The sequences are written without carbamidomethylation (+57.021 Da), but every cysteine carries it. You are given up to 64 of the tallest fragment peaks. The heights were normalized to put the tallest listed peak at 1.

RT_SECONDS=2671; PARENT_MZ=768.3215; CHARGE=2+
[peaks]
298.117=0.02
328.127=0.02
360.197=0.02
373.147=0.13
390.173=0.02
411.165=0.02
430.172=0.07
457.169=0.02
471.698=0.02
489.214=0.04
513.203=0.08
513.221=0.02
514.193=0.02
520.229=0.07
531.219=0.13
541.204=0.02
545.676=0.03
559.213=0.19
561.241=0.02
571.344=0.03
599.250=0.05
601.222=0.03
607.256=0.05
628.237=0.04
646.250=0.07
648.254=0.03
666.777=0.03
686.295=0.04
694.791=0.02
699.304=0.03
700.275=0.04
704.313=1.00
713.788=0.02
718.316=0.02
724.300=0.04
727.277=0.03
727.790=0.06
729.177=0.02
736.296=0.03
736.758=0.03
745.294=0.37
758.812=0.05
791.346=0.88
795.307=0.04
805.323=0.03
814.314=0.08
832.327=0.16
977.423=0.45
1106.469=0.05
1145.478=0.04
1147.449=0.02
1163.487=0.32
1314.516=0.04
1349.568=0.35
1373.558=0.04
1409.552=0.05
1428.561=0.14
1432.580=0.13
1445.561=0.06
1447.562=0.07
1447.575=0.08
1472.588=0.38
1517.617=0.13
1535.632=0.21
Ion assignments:
y3	360.197
y4	520.229
y5	607.256
y6	704.313
y7	791.346
y8	977.423
y8^2	489.214
y9	1106.469
y10	1163.487
y11	1349.568
b3	373.147
b4	430.172
b5	559.213
b6	745.294
b7	832.327
y10-H2O	1145.478
y11-NH3^2	666.777
b5-H2O	541.204
b6-H2O	727.277
b7-H2O	814.314
a5	531.219
parent	1535.632
Best candidate: GEWGEWSPSCQGR
Assignment confidence: 99%
Modified residues: only the fixed ones
Calculated mass: 1534.6259 Da
Precursor mass error: +1.6 ppm
Backbone bonds with an ion: 9 of 12
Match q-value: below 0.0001
Precursor neutral mass: 1534.628 Da

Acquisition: The sample was digested using trypsin. The measurements were made on timsTOF Pro.